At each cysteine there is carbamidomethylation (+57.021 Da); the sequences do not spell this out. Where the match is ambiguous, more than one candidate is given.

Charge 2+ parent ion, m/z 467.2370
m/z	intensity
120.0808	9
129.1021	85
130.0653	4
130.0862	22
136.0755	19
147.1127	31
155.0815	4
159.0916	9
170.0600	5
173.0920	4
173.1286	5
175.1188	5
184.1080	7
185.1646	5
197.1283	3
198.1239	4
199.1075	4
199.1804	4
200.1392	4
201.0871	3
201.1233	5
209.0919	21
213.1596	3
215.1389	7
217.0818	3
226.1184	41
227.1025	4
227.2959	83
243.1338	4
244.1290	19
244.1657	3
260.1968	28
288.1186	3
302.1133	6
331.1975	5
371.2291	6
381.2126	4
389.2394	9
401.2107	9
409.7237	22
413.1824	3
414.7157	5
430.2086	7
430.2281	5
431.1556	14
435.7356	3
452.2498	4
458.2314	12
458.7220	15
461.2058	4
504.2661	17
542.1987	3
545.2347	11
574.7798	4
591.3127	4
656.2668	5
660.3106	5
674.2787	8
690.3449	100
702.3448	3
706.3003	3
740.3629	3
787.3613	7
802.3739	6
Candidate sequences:
  DKWDELK (0.99)
PTMs: none
Theoretical neutral mass: 932.4603 Da
Error: -1.0 ppm
Intensity explained: 65%
Protein: Podocalyxin (PODXL, O00592)
Precursor neutral mass: 932.459 Da
Peak labels: 147.1127 is y1, 260.1968 is y2, 389.2394 is y3, 504.2661 is y4, 690.3449 is y5, 409.7237 is y6++, 244.1290 is b2, 430.2086 is b3, 545.2347 is b4, 674.2787 is b5, 787.3613 is b6, 129.1021 is y1-H2O, 130.0862 is y1-NH3, 371.2291 is y3-H2O, 401.2107 is y6-NH3++, 226.1184 is b2-H2O, 227.1025 is b2-NH3, 413.1824 is b3-NH3, 656.2668 is b5-H2O, 458.2314 is p-H2O++, 458.7220 is p-NH3++, 215.1389 is internal EL-CO, 243.1338 is internal EL, 302.1133 is internal WD, 431.1556 is internal WDE, 159.0916 is immonium W

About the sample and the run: Organism of origin: Homo sapiens. Proteins were proteolysed with trypsin. Fragment spectra were generated by HCD and measured on Orbitrap Exploris 480.